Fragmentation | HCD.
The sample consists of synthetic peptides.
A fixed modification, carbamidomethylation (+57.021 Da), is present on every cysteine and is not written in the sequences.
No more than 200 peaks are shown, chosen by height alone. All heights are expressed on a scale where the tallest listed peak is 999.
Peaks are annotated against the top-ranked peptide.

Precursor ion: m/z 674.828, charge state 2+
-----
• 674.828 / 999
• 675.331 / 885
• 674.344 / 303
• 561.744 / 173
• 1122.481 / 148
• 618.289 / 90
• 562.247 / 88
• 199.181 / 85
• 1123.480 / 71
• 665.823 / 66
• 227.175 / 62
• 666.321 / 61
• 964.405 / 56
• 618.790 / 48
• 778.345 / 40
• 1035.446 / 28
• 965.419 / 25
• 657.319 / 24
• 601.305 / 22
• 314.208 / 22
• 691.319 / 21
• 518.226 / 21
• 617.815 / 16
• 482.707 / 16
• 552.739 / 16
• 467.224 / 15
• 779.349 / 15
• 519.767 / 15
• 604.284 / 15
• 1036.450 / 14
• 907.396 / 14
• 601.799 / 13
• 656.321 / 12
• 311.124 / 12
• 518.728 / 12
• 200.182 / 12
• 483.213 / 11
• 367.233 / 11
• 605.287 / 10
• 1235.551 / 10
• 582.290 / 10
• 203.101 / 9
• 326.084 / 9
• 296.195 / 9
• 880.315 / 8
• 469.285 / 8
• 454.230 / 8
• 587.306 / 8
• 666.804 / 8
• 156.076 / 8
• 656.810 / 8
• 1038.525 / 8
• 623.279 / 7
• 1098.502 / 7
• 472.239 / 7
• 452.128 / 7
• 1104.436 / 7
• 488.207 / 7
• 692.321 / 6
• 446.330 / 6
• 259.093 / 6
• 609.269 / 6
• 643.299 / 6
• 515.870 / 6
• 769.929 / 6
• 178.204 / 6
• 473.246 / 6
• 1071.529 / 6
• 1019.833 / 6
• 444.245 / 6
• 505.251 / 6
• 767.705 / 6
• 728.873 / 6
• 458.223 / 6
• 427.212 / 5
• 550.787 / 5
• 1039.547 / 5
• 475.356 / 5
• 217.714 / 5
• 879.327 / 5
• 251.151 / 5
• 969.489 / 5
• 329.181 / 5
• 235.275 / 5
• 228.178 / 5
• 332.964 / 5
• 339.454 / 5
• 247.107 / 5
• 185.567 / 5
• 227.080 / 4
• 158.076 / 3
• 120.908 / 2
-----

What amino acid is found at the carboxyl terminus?
Glutamate (E).

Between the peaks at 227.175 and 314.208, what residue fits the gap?
The spacing of 87.033 matches serine (S), whose residue mass is 87.032.

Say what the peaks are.
311.12 [y2], 467.22 [y3], 604.28 [y4], 691.32 [y5], 778.35 [y6], 907.40 [y7], 964.41 [y8], 482.71 [y8^2], 1035.45 [y9], 518.23 [y9^2], 1122.48 [y10], 561.74 [y10^2], 1235.55 [y11], 618.29 [y11^2], 227.18 [b2], 314.21 [b3], 1038.53 [b10], 519.77 [b10^2], 601.31 [b11^2], 552.74 [y10-H2O^2], 609.27 [y11-H2O^2], 296.20 [b3-H2O], 367.23 [b4-H2O], 199.18 [a2], 665.82 [prec-H2O^2], 674.83 [prec^2], 329.18 [internal LSAG], 200.18 [a2 M+1], 228.18 [b2 M+1], 483.21 [y8^2 M+1], 518.73 [y9^2 M+1], 562.25 [y10^2 M+1], 605.29 [y4 M+1], 618.79 [y11^2 M+1], 666.32 [prec-H2O^2 M+1], 675.33 [prec^2 M+1], 692.32 [y5 M+1], 779.35 [y6 M+1], 1036.45 [y9 M+1], 1123.48 [y10 M+1]

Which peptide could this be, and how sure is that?
ILSAGESSHRYE
Reliability: confident

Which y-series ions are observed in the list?
y2, y3, y4, y5, y6, y7, y8, y9, y10 and y11.

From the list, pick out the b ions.
b2, b3, b10 and b11.

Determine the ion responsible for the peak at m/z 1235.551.
m/z 1235.551, ion y11, the last 11 residues (LSAGESSHRYE), charge 1+.